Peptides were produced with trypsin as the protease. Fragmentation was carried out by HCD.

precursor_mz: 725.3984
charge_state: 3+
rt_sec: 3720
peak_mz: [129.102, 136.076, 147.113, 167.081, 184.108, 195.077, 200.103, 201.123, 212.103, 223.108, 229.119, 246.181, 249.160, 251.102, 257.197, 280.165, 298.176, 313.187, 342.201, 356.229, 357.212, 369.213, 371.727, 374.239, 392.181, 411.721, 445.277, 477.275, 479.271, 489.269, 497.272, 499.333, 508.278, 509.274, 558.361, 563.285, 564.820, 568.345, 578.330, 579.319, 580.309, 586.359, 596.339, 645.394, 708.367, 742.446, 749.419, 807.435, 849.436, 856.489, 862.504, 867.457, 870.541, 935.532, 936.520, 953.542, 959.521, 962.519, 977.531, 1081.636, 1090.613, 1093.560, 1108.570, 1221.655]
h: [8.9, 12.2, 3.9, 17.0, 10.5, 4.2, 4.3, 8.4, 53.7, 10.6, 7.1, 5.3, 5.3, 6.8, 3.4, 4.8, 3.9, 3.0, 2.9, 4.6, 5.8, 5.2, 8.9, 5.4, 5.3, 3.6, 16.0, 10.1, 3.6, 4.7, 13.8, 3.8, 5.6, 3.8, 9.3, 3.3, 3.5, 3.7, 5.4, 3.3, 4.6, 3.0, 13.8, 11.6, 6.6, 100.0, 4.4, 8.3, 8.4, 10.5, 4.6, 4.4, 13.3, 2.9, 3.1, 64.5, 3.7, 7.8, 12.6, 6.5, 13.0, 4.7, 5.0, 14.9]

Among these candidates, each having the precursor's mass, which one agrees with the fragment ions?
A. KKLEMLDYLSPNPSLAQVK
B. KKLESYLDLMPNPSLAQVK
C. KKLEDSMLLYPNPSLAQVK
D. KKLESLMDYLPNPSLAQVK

The peptide is KKLESYLDLMPNPSLAQVK (B). Matched b and y fragment ions: 16 for A, 20 for B, 16 for C and 18 for D.

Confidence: 99%
Peak annotations: b2++ = 129.102; Y immonium = 136.076; y1 = 147.113; internal-PN-CO = 184.108; internal-AQ = 200.103; internal-SL = 201.123; internal-PN = 212.103; internal-SY-CO = 223.108; internal-LD = 229.119; y2 = 246.181; internal-SY = 251.102; b2 = 257.197; internal-PSL-H2O = 280.165; internal-PSL = 298.176; internal-LAQ = 313.187; internal-LDL = 342.201; y3-H2O = 356.229; y3-NH3 = 357.212; internal-PSLA = 369.213; y7++ = 371.727; y3 = 374.239; internal-YLD = 392.181; y4 = 445.277; y9++ = 477.275; b8++ = 489.269; internal-PSLAQ = 497.272; internal-PNPSL = 509.274; y5 = 558.361; b5-H2O = 568.345; internal-PNPSLA = 580.309; b5 = 586.359; internal-PSLAQV = 596.339; y6 = 645.394; b12-NH3++ = 708.367; y7 = 742.446; b6 = 749.419; y8 = 856.489; b7 = 862.504; y9-H2O = 935.532; y9-NH3 = 936.520; y9 = 953.542; b8 = 977.531; b9 = 1090.613; b10 = 1221.655